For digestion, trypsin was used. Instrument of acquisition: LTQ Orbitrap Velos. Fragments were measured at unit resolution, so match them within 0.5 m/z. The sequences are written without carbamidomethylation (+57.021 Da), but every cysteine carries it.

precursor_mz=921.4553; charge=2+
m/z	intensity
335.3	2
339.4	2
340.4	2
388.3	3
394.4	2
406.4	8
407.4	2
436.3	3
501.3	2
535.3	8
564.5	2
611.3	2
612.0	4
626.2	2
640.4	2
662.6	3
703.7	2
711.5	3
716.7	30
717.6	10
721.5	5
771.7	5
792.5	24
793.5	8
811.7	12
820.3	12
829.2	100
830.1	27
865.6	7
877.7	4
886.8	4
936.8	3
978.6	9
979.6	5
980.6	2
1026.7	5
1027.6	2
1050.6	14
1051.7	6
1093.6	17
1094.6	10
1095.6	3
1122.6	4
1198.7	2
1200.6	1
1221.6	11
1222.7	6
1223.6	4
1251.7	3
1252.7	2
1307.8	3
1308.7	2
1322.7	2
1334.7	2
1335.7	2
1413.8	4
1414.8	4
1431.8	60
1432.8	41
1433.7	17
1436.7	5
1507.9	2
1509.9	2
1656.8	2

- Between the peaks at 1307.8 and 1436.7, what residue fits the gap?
  The gap is 128.9, which matches glutamate (E), residue mass 129.0.

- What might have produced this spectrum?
  1) ANPQPIKDADAWEATSK - 0.99

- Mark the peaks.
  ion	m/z
y3	335.3
y4-H2O	388.3
y4	406.4
y4 13C	407.4
y5	535.3
y13²⁺	716.7
y6	721.5
y7	792.5
y7 13C	793.5
y15-H2O²⁺	820.3
y15²⁺	829.2
y9	978.6
y9 13C	979.6
b10	1050.6
b10 13C	1051.7
y10	1093.6
y10 13C	1094.6
y11	1221.6
y11 13C	1222.7
b12	1307.8
b12 13C	1308.7
y12	1334.7
y12 13C	1335.7
y13-H2O	1413.8
y13	1431.8
y13 13C	1432.8
b13	1436.7
b14	1507.9

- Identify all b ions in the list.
  b10, b12, b13 and b14.

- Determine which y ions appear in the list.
  y3, y4, y5, y6, y7, y9, y10, y11, y12, y13 and y15.